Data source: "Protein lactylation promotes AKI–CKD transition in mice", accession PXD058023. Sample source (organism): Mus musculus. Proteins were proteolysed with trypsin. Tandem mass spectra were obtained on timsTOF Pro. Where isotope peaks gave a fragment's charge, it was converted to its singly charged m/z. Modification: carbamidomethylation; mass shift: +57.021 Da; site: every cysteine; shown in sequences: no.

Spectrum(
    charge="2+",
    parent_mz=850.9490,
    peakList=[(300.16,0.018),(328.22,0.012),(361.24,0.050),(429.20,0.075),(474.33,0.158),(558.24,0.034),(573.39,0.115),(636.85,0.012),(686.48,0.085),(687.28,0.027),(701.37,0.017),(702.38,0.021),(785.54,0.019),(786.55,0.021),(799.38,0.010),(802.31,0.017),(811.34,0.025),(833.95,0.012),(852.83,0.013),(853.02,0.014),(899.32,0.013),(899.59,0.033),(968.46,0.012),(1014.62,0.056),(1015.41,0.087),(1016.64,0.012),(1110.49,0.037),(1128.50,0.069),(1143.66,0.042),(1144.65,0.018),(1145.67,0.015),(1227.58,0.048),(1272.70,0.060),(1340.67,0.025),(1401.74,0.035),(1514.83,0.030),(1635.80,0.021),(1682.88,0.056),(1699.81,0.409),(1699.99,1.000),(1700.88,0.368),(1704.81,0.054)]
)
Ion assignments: 361.24 is y2 +K(hib)K | 474.33 is y3 +L | 573.39 is y4 +V | 686.48 is y5 +L | 785.54 is y6 +V | 899.59 is y7 +N | 1014.62 is y8 +D | 1143.66 is y9 +E | 1272.70 is y10 +E | 636.85 is y10++ | 1401.74 is y11 +E | 701.37 is y11++ | 1514.83 is y12 +L | 300.16 is b3 +DAL | 429.20 is b4 +E | 558.24 is b5 +E | 687.28 is b6 +E | 802.31 is b7 +D | 1015.41 is b9 +NV | 1128.50 is b10 +L | 1227.58 is b11 +V | 1340.67 is b12 +L | 899.32 is b8-NH3 | 1110.49 is b10-H2O
First choice: DALEEEDNVLVLK(hib)K (prob. 90%)
Calculated monoisotopic mass: 1699.8880 Da | Precursor error: -2.7 ppm | Intensity explained: 36% | Cleavages seen: 11 of 13 | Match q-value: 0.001 | Source protein: Protein disulfide-isomerase (P4hb, P09103) | Species: Mus musculus | Observed mass: 1699.883 Da | Residues whose order the peaks leave open: D1-A2, K13-K14